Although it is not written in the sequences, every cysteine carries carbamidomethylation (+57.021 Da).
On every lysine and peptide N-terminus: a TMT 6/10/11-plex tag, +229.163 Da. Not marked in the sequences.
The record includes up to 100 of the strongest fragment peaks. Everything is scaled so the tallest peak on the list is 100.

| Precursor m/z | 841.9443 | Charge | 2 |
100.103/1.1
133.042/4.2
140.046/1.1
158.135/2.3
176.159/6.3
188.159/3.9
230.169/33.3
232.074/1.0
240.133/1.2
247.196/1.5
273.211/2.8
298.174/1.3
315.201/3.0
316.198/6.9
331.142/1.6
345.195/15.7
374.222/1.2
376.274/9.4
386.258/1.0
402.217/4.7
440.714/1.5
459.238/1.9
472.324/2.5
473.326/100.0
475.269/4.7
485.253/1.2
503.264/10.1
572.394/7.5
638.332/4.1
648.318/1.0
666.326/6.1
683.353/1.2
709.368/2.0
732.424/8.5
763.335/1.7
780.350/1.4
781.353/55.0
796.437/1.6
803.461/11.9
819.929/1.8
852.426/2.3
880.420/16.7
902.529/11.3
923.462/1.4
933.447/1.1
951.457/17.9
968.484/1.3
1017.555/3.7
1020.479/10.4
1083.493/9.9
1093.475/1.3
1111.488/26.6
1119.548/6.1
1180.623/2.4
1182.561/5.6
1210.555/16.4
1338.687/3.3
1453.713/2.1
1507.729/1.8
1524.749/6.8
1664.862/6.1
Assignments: 376.274: y1 +K, 473.326: y2 +P, 572.394: y3 +V, 732.424: y4 +C, 803.461: y5 +A, 902.529: y6 +V, 1017.555: y7 +D, 1180.623: y8 +Y, 1338.687: y10 +GT, 345.195: b1 +D, 402.217: b2 +G, 503.264: b3 +T, 666.326: b4 +Y, 781.353: b5 +D, 880.420: b6 +V, 951.457: b7 +A, 1111.488: b8 +C, 1210.555: b9 +V, 485.253: b3-H2O, 648.318: b4-H2O, 763.335: b5-H2O, 933.447: b7-H2O, 1093.475: b8-H2O, 374.222: a2, 475.269: a3, 638.332: a4, 852.426: a6, 923.462: a7, 1083.493: a8, 1182.561: a9, 232.074: int AC, 331.142: int VAC, 133.042: immonium C(cam), 230.169: cleaved tag
Call: DGTYDVACVPK
Assignment confidence: 99%
PTMs: only the fixed ones | Calculated mass: 1681.8751 Da | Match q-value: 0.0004 | Organism: Nematostella vectensis | Order not fixed by the main ion series: none

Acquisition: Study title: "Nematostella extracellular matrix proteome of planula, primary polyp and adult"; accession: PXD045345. Organism of origin: Nematostella vectensis. The protease used was trypsin. Analysis was carried out on Q Exactive.